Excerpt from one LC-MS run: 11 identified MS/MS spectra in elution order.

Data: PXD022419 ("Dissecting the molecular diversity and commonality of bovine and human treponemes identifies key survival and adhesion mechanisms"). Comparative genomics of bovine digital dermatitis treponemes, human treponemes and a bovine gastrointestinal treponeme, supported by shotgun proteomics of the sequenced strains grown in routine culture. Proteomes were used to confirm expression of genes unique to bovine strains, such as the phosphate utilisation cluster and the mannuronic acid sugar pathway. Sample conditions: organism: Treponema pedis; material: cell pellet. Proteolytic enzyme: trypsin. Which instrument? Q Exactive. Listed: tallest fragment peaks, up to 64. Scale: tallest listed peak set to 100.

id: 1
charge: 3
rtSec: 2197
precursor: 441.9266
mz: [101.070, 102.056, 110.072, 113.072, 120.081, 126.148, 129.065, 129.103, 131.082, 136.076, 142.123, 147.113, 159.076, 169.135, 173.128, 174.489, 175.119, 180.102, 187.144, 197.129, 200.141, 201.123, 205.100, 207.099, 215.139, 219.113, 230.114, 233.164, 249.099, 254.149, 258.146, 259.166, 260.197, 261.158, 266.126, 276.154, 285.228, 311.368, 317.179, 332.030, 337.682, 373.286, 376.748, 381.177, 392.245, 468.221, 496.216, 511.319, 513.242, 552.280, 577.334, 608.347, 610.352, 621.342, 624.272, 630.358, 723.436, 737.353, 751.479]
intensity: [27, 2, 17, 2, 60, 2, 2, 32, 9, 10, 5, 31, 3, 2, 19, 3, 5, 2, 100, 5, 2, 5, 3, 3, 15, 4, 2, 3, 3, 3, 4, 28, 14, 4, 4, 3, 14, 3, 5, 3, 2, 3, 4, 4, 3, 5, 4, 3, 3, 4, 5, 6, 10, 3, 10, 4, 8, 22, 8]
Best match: TLGATEHQLILK [probable, 90%]
Modifications: none
Matched peaks:
* 101.07 = immonium Q
* 102.06 = immonium E
* 110.07 = immonium H
* 129.10 = y1-H2O
* 147.11 = y1
* 187.14 = y3++
* 197.13 = b2-H2O
* 215.14 = b2
* 230.11 = int(GAT)
* 254.15 = b3-H2O
* 260.20 = y2
* 496.22 = int(TEHQ)
* 751.48 = y6

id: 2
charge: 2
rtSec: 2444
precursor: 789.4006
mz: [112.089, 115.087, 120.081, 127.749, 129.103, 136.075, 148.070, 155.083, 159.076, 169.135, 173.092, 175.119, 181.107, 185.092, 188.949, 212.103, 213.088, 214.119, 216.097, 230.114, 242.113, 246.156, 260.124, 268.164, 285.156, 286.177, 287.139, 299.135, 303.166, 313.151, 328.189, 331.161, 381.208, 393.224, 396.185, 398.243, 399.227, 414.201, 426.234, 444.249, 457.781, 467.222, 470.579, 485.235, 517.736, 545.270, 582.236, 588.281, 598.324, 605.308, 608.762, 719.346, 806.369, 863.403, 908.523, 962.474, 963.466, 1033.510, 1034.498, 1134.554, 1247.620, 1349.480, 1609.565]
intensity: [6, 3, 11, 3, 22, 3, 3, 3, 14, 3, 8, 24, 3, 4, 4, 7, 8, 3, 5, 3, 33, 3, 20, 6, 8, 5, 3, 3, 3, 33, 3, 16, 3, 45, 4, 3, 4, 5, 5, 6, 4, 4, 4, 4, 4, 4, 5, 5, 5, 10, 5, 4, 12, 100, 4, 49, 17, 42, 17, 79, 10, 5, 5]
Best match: TGTALTAVGSNPDFAR [secure, 99%]
Modifications: none
Matched peaks:
* 120.08 = immonium F
* 155.08 = int(TA-H2O)
* 159.08 = b2
* 173.09 = int(TA)
* 175.12 = y1
* 185.09 = int(PD-CO)
* 212.10 = int(NP)
* 213.09 = int(PD)
* 230.11 = int(GTA)
* 242.11 = b3-H2O
* 246.16 = y2
* 260.12 = b3
* 268.16 = int(TAL-H2O)
* 286.18 = int(TAL)
* 299.14 = int(SNP)
* 303.17 = a4
* 313.15 = b4-H2O
* 331.16 = b4
* 393.22 = y3
* 426.23 = b5-H2O
* 444.25 = b5
* 588.28 = y5-NH3
* 598.32 = b7-H2O
* 605.31 = y5
* 719.35 = y6
* 806.37 = y7
* 863.40 = y8
* 962.47 = y9
* 1033.51 = y10
* 1134.55 = y11
* 1247.62 = y12

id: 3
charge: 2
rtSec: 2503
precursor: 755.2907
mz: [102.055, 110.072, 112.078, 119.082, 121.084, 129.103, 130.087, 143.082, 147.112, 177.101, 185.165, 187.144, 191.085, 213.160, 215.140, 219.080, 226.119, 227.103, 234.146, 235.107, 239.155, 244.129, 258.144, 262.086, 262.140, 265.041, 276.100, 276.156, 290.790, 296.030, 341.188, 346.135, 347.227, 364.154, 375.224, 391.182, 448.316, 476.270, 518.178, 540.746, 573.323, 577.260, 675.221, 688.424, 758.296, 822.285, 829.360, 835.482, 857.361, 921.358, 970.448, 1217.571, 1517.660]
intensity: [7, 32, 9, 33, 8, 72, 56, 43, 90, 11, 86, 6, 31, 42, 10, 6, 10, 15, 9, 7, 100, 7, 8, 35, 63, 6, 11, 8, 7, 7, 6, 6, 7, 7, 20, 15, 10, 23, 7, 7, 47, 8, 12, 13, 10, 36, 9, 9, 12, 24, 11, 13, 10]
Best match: SMGFM[Oxidation]M[Oxidation]SEWDEK [secure, 99%]
Modifications: oxidation on M5 and oxidation on M6
Matched peaks:
* 102.06 = immonium E
* 129.10 = y1-H2O
* 130.09 = y1-NH3
* 147.11 = y1
* 191.09 = a2
* 219.08 = b2
* 258.14 = y2-H2O
* 276.10 = b3
* 276.16 = y2
* 391.18 = y3
* 577.26 = y4
Likely interfering peptide: TC[Carbamidomethyl]M[Oxidation]HEFVLTLDK/2 at m/z 755.36, with b2 262.09, y2 262.14, y3 375.22, y4 476.27, b5 675.22, y6 688.42, b6 822.29, b7 921.36

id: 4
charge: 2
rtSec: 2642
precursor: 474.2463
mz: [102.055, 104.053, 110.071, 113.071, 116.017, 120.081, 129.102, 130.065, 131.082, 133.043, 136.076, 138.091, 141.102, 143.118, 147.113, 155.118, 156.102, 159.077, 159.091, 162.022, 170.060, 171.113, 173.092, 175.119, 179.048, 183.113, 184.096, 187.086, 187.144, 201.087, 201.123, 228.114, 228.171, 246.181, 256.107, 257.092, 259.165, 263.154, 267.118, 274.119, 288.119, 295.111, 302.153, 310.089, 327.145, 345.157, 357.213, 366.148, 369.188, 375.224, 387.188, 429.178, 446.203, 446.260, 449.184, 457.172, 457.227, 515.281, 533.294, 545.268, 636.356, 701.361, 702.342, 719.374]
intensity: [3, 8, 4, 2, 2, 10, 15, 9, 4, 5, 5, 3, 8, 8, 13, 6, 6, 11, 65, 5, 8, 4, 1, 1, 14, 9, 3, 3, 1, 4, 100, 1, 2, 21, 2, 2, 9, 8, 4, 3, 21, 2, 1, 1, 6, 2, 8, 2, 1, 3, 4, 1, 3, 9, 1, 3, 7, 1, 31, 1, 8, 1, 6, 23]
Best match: DLWSAEVK [secure, 99%]
Modifications: none
Matched peaks:
* 102.06 = immonium E
* 129.10 = y1-H2O
* 131.08 = int(SA-CO)
* 147.11 = y1
* 159.08 = int(SA)
* 159.09 = immonium W
* 173.09 = int(AE-CO)
* 201.09 = int(AE)
* 201.12 = a2
* 228.17 = y2-H2O
* 246.18 = y2
* 256.11 = int(WS-H2O)
* 274.12 = int(WS)
* 288.12 = int(SAE)
* 327.15 = int(WSA-H2O)
* 345.16 = int(WSA)
* 357.21 = y3-H2O
* 375.22 = y3
* 387.19 = int(SAEV)
* 446.26 = y4
* 515.28 = y5-H2O
* 533.29 = y5
* 701.36 = y6-H2O
* 702.34 = y6-NH3
* 719.37 = y6

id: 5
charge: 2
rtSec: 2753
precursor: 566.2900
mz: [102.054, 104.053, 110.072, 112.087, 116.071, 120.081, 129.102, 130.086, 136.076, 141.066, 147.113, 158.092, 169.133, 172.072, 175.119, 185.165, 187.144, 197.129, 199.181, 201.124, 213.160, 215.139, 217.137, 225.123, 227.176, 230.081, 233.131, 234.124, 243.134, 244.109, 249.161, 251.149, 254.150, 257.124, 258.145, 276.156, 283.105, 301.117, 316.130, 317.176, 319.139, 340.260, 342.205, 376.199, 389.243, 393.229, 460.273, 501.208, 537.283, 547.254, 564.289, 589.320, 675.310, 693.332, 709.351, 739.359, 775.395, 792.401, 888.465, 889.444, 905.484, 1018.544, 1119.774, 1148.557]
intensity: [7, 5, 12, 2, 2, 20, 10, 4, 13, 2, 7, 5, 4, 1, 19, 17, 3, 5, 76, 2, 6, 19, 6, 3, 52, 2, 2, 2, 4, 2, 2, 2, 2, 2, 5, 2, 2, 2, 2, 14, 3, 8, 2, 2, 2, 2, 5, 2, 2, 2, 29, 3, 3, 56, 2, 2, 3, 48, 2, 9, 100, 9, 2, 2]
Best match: ELGGWEALEK [probable, 90%]
Modifications: none
Matched peaks:
* 102.05 = a1
* 129.10 = y1-H2O
* 130.09 = y1-NH3
* 147.11 = y1
* 215.14 = a2
* 225.12 = b2-H2O
* 243.13 = b2
* 258.15 = y2-H2O
* 276.16 = y2
* 389.24 = y3
* 460.27 = y4
* 589.32 = y5
* 775.40 = y6
* 889.44 = y8
Likely interfering peptide: IILVEGNFAR/2 at m/z 566.33, with y1 175.12, b2 227.18, b3 340.26, y5 564.29, y6 693.33, y7 792.40, y8 905.48

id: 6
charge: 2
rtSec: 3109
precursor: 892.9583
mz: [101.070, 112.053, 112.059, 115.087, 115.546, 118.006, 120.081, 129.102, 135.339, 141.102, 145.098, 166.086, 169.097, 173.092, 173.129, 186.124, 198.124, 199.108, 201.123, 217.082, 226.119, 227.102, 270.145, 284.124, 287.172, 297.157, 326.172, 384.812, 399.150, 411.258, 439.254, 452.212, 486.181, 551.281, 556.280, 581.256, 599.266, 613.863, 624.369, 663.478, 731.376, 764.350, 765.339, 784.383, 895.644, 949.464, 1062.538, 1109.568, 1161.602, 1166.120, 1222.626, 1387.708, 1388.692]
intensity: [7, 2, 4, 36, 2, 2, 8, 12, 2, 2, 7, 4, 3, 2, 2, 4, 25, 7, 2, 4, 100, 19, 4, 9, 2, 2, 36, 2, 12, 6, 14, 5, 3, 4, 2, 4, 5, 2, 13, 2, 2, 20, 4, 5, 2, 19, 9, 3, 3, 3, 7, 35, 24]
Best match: TAPQPEVIGKPADDSLF [secure, 99%]
Modifications: none
Matched peaks:
* 101.07 = immonium Q
* 120.08 = immonium F
* 145.10 = a2
* 166.09 = y1
* 173.09 = b2
* 270.15 = b3
* 284.12 = int(PAD)
* 297.16 = int(APQ)
* 326.17 = int(PEV)
* 399.15 = int(PADD)
* 439.25 = int(PEVI)
* 452.21 = int(PQPE)
* 486.18 = int(PADDS)
* 551.28 = int(PQPEV)
* 599.27 = int(PADDSL)
* 624.37 = int(PEVIGK)
* 764.35 = y7
* 949.46 = y9
* 1062.54 = y10
* 1161.60 = y11
* 1387.71 = y13

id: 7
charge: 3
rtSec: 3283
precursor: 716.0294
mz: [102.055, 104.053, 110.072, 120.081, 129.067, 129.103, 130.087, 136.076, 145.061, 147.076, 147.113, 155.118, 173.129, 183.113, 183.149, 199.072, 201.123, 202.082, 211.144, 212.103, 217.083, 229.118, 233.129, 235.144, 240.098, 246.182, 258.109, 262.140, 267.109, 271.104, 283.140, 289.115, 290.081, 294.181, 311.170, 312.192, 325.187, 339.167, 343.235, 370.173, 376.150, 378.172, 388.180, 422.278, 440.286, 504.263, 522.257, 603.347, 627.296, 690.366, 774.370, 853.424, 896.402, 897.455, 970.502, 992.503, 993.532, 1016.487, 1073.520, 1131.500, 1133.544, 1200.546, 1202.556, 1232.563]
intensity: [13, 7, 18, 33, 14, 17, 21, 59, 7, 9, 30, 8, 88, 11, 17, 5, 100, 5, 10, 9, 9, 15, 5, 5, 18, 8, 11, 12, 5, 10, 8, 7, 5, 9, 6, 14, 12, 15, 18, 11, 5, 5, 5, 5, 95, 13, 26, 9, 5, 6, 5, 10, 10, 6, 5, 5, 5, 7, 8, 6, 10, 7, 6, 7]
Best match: LSGGSVVFEHYGYFYPPVK [probable, 90%]
Modifications: none
Matched peaks:
* 102.06 = immonium E
* 110.07 = immonium H
* 120.08 = immonium F
* 129.10 = y1-H2O
* 130.09 = y1-NH3
* 136.08 = immonium Y
* 145.06 = int(SG)
* 147.11 = y1
* 173.13 = a2
* 183.11 = b2-H2O
* 201.12 = b2
* 202.08 = int(SGG)
* 246.18 = y2
* 267.11 = int(EH)
* 289.12 = int(SGGS)
* 294.18 = int(PPV)
* 343.24 = y3
* 422.28 = y4-H2O
* 440.29 = y4
* 603.35 = y5
* 627.30 = y10-NH3++
* 970.50 = y8
Likely interfering peptide: SLTDYYSVLEDK/2 at m/z 716.85, with y2 262.14, y4 504.26, y6 690.37, y7 853.42, y8 1016.49, y10 1232.56

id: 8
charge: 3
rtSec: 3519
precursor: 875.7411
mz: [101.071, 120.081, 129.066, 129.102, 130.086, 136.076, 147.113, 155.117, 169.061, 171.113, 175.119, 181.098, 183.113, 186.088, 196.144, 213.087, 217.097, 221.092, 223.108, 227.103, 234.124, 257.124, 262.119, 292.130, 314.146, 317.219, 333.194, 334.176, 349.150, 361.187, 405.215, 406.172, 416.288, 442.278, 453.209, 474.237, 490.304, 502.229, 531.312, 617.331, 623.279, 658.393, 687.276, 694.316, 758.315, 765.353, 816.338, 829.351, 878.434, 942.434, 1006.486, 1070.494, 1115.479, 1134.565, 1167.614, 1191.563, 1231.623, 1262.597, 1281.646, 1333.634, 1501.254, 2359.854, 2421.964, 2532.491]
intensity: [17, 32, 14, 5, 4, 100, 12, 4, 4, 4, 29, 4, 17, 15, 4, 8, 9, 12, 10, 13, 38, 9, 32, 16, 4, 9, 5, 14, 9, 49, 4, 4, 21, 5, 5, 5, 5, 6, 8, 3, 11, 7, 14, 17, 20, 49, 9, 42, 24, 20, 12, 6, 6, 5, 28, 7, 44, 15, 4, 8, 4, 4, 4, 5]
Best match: NFVYQGGFSDIAAGQQIAASM[Oxidation]YDR [probable, 90%]
Modifications: oxidation on M21
Matched peaks:
* 101.07 = immonium Q
* 120.08 = immonium F
* 129.07 = int(AG)
* 136.08 = immonium Y
* 175.12 = y1
* 186.09 = int(QG)
* 234.12 = a2
* 257.12 = int(QQ)
* 262.12 = b2
* 292.13 = int(YQ)
* 314.15 = int(GQQ)
* 333.19 = a3
* 349.15 = int(YQG)
* 361.19 = b3
* 406.17 = y7-H2O++
* 453.21 = y3
* 623.28 = y5-CH4SO
* 687.28 = y5
* 694.32 = y6-CH4SO
* 758.32 = y6
* 765.35 = y7-CH4SO
* 829.35 = y7
* 878.43 = y8-CH4SO
* 942.43 = y8
* 1070.49 = y9
* 1115.48 = b10
Likely interfering peptide: IGYANPDLM[Oxidation]DLDVGIK/2 at m/z 875.44, with y1 147.11, b2 171.11, y3 317.22, b3 334.18, b4 405.22, y4 416.29, y5 531.31, y10 1134.57, y11 1231.62

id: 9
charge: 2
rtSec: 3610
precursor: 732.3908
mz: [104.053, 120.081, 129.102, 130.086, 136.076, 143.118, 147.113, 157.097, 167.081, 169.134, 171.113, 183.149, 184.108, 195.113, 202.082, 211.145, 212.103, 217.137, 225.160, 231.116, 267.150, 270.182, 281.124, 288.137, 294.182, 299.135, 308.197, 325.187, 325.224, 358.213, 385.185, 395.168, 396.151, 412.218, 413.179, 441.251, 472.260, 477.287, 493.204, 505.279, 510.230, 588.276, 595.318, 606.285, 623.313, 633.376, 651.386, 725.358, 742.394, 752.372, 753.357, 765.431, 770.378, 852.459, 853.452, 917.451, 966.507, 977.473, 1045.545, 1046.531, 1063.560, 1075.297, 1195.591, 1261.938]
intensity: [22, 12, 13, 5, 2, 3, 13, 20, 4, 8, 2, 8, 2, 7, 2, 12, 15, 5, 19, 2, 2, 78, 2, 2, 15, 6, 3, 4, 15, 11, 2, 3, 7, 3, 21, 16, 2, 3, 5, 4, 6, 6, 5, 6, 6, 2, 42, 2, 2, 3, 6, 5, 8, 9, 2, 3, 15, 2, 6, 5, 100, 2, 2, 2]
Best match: VGLMPNSNPLFFK [secure, 99%]
Modifications: none
Matched peaks:
* 104.05 = immonium M
* 120.08 = immonium F
* 129.10 = a2
* 130.09 = y1-NH3
* 143.12 = int(GL-CO)
* 147.11 = y1
* 157.10 = b2
* 171.11 = int(GL)
* 183.15 = int(PL-CO)
* 184.11 = int(PN-CO)
* 202.08 = int(NS)
* 211.15 = int(PL)
* 212.10 = int(PN)
* 270.18 = b3
* 281.12 = int(PNS-H2O)
* 294.18 = y2
* 299.14 = int(PNS)
* 325.19 = int(NPL)
* 358.21 = int(PLF)
* 412.22 = int(SNPL)
* 413.18 = int(PNSN)
* 441.25 = y3
* 472.26 = int(NPLF)
* 505.28 = int(PLFF)
* 510.23 = int(PNSNP)
* 623.31 = int(PNSNPL)
* 651.39 = y5
* 765.43 = y6
* 852.46 = y7
* 966.51 = y8
* 1045.55 = y9-H2O
* 1046.53 = y9-NH3
* 1063.56 = y9

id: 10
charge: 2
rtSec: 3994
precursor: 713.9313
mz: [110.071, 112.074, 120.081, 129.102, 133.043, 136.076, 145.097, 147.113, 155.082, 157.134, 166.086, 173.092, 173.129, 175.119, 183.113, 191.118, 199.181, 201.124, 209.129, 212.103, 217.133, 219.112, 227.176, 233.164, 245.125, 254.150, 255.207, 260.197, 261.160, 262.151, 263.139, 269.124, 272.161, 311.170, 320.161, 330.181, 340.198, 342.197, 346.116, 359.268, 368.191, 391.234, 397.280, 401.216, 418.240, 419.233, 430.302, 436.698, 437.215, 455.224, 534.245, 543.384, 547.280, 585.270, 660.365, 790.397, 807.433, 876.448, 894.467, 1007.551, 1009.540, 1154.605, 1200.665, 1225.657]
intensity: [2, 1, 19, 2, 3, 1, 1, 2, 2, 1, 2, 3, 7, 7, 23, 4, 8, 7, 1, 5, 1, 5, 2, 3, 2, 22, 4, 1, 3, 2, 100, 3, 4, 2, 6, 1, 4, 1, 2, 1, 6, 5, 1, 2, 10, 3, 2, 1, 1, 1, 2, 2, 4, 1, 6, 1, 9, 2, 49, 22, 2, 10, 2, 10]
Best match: ILDNSEVLLAVLK [probable, 90%]
Modifications: none
Matched peaks:
* 129.10 = y1-H2O
* 147.11 = y1
* 199.18 = a2
* 227.18 = b2
* 260.20 = y2
* 342.20 = b3
* 359.27 = y3
* 430.30 = y4
* 543.38 = y5
* 1200.67 = y11
Likely interfering peptide: VTAFISFIEGVSR/2 at m/z 713.39, with y1 175.12, b2 201.12, y2 262.15, b3 272.16, y4 418.24, y5 547.28, y6 660.37, y7 807.43, y8 894.47, y9 1007.55, y11 1225.66

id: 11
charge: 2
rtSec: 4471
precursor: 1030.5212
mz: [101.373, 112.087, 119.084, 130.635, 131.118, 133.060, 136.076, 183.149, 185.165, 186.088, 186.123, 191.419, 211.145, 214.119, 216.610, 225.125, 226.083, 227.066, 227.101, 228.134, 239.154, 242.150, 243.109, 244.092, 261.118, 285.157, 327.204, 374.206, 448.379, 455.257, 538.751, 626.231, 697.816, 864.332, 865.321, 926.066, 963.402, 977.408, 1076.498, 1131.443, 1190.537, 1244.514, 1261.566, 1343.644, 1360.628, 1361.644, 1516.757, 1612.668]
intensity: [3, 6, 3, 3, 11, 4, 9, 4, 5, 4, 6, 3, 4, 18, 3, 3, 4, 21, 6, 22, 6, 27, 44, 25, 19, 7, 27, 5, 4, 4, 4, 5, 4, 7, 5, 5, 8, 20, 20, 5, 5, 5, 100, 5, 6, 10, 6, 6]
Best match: IPSEDQSGYVNAVINVLQN [secure, 99%]
Modifications: none
Matched peaks:
* 133.06 = y1
* 136.08 = immonium Y
* 183.15 = a2
* 186.09 = int(NA)
* 186.12 = int(VN-CO)
* 211.15 = b2
* 214.12 = int(VN)
* 228.13 = int(IN)
* 242.15 = int(LQ)
* 243.11 = y2-H2O
* 244.09 = y2-NH3
* 261.12 = y2
* 285.16 = int(VNA)
* 327.20 = int(VIN)
* 374.21 = y3
* 455.26 = y4-H2O
* 977.41 = b9
* 1076.50 = b10
* 1190.54 = b11
* 1261.57 = b12
* 1360.63 = b13